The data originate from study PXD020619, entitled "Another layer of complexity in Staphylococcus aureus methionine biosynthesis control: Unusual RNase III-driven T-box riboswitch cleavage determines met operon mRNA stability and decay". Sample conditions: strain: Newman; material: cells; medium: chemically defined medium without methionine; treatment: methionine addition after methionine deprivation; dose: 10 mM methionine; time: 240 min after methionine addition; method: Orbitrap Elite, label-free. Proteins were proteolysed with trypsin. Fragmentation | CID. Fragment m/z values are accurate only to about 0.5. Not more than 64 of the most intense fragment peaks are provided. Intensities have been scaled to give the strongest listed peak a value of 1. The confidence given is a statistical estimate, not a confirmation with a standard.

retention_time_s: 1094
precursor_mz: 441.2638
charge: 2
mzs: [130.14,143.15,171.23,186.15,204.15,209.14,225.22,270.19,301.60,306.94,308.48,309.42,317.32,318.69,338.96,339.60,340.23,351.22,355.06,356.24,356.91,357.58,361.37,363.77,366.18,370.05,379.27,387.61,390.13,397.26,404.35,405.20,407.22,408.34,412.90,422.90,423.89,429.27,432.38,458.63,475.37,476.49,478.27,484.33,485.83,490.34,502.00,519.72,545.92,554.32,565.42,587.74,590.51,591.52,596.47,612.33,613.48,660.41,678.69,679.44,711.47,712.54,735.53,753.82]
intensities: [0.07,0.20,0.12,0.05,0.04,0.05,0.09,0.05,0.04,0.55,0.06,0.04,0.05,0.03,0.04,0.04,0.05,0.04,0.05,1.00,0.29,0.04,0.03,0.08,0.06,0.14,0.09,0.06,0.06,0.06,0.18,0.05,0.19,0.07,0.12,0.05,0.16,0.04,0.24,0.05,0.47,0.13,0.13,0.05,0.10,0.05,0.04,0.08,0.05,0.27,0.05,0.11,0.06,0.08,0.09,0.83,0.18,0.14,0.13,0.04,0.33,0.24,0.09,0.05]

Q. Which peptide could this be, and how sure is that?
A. GIVHASIGK
Confidence: 99%

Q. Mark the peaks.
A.
y1-NH3	130.14
a2	143.15
b2	171.23
y2-H2O	186.15
b3	270.19
y6^2	306.94
y3	317.32
y7^2	356.24
y4	404.35
y4+i	405.20
b4	407.22
b4+i	408.34
y8^2	412.90
precursor-H2O^2	432.38
y5	475.37
y5+i	476.49
b5	478.27
b6	565.42
y6	612.33
y6+i	613.48
b7-H2O	660.41
y7	711.47
b8	735.53

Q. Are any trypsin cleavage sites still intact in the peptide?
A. Missed cleavages: none.

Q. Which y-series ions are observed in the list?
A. y3, y4, y5, y6, y7 and y8.